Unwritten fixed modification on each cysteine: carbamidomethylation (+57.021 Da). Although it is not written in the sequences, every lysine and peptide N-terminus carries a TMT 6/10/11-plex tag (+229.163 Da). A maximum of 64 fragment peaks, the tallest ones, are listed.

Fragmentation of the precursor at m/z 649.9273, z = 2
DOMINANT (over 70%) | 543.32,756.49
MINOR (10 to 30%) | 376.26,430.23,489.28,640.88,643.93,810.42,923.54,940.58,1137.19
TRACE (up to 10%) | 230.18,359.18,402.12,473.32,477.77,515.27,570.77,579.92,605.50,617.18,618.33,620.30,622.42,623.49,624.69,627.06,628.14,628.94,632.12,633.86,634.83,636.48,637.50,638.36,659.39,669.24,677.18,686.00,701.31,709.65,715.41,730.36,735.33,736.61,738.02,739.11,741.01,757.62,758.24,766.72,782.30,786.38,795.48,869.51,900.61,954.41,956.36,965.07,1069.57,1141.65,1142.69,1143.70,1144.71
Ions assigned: 376.26 y1, 489.28 y2, 659.39 y4, 756.49 y5, 869.51 y6, 940.58 y7, 359.18 b1, 430.23 b2, 543.32 b3, 810.42 b6, 923.54 b7, 622.42 b4-18, 515.27 a3, 640.88 prec-18^2, 757.62 y5 isotope
Top candidate: EALPGIIK (99%)
Modified residues: only the fixed ones | Formula: C55[13C]8H109N11[15N]2O15 | Monoisotopic mass: 1297.8375 Da | Precursor error: +1.9 ppm | Intensity explained: 55% | Protein: Polypeptide N-acetylgalactosaminyltransferase 16 (GALNT16, Q8N428) | Location: 429-436 | Neutral mass: 1297.840 Da

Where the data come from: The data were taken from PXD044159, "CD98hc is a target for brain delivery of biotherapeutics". The sample was taken from Homo sapiens. Protein digestion was performed with trypsin. Fragment spectra were generated by CID and measured on Orbitrap Fusion. Fragment masses are of low resolution, good to about 0.5 m/z.